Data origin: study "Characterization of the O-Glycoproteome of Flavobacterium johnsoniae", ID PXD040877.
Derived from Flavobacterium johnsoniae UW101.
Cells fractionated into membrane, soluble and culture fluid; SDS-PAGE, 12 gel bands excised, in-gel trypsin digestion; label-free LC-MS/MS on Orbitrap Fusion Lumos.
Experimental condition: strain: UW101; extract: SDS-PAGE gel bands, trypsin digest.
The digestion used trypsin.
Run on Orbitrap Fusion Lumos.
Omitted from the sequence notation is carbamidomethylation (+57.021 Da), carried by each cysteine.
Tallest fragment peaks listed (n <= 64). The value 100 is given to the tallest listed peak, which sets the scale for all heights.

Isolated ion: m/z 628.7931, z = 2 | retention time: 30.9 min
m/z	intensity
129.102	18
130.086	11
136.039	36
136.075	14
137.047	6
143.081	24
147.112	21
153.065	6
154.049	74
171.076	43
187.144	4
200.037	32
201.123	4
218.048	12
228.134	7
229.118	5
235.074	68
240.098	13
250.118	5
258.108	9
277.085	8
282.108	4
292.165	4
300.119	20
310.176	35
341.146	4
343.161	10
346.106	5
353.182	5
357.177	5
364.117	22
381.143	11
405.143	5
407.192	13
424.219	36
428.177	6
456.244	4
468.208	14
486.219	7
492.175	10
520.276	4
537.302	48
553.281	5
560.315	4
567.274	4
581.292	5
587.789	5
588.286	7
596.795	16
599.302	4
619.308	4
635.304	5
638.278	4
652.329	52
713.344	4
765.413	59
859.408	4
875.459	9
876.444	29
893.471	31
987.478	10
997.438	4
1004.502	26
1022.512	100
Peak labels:
- 147.112: y1
- 310.176: y2
- 424.219: y3
- 537.302: y4
- 652.329: y5
- 765.413: y6
- 893.471: y7
- 1022.512: y8
- 235.074: b2
- 364.117: b3
- 492.175: b4
- 129.102: y1-H2O
- 130.086: y1-NH3
- 292.165: y2-H2O
- 407.192: y3-NH3
- 520.276: y4-NH3
- 635.304: y5-NH3
- 875.459: y7-H2O
- 876.444: y7-NH3
- 1004.502: y8-H2O
- 171.076: b2-CH4SO
- 300.119: b3-CH4SO
- 346.106: b3-H2O
- 428.177: b4-CH4SO
- 596.795: p-CH4SO^2
- 201.123: LD-CO internal
- 228.134: LN internal
- 229.118: LD internal
- 240.098: EQ-H2O internal
- 258.108: EQ internal
- 277.085: M(ox)E internal
- 343.161: DLN internal
- 357.177: QLD internal
- 405.143: M(ox)EQ internal
- 456.244: LDLN internal
- 486.219: EQLD internal
- 136.075: Imm-Y
Candidate: SM(ox)EQLDLNYK
Match probability: 0.99
Modifications: oxidation on M2
Precursor mass error: -3.0 ppm
Cleavages seen: 8 of 9
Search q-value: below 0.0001
From protein: RND efflux system, outer membrane lipoprotein, NodT family (Fjoh_3226, A5FEY6)
Order not shown by the fragments: S1-M2